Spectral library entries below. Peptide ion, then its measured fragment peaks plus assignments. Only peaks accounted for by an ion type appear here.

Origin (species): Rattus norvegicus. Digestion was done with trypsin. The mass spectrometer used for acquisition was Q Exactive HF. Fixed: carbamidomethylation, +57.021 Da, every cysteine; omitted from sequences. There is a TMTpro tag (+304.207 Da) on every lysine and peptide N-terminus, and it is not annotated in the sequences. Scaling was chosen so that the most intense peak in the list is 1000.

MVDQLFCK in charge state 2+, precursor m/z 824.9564
[
120.0807: 222 immonium F
244.0931: 31 int DQ
305.2144: 250 cleaved tag
408.2600: 117 a1
436.2548: 324 b1
451.3199: 351 y1
507.3326: 60 a2
535.3233: 133 b2
611.3506: 272 y2
650.3504: 423 b3
750.4125: 65 a4
758.4194: 387 y3
778.4086: 395 b4
863.4991: 77 a5
871.5031: 164 y4
891.4926: 377 b5
982.5348: 100 y5-NH3
999.5629: 192 y5
1010.5670: 46 a6
1038.5627: 229 b6
1114.5886: 156 y6
1170.5950: 55 a7
1198.5924: 90 b7
1213.6575: 117 y7
1648.9045: 1000 parent
]
Chance of being right: 99%

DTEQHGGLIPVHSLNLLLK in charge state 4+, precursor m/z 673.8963
[
110.0713: 1000 immonium H
305.2148: 128 cleaved tag
420.2418: 93 b1
451.3203: 479 y1
564.4045: 240 y2
650.3320: 133 b3
677.4893: 133 y3
778.3909: 229 b4
915.4496: 73 b5
1029.4930: 231 b7
1114.5807: 203 a8
1142.5767: 353 b8
1255.6609: 366 b9
]
Chance of being right: 99%

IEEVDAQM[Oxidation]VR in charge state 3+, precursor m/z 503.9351
[
175.1190: 142 y1
215.1027: 41 int VD
305.2146: 187 cleaved tag
357.2248: 71 y3-CH4SO
390.3040: 136 a1
418.2988: 435 b1
421.2221: 105 y3
485.2832: 164 y4-CH4SO
519.3458: 57 a2
532.2538: 35 y4-NH3
547.3412: 590 b2
549.2809: 156 y4
556.3204: 307 y5-CH4SO
620.3174: 176 y5
648.3889: 185 a3
658.3740: 39 b3-H2O
671.3482: 655 y6-CH4SO
676.3842: 1000 b3
735.3457: 115 y6
770.4143: 27 y7-CH4SO
775.4533: 52 b4
890.4788: 43 b5
]
Chance of being right: 99%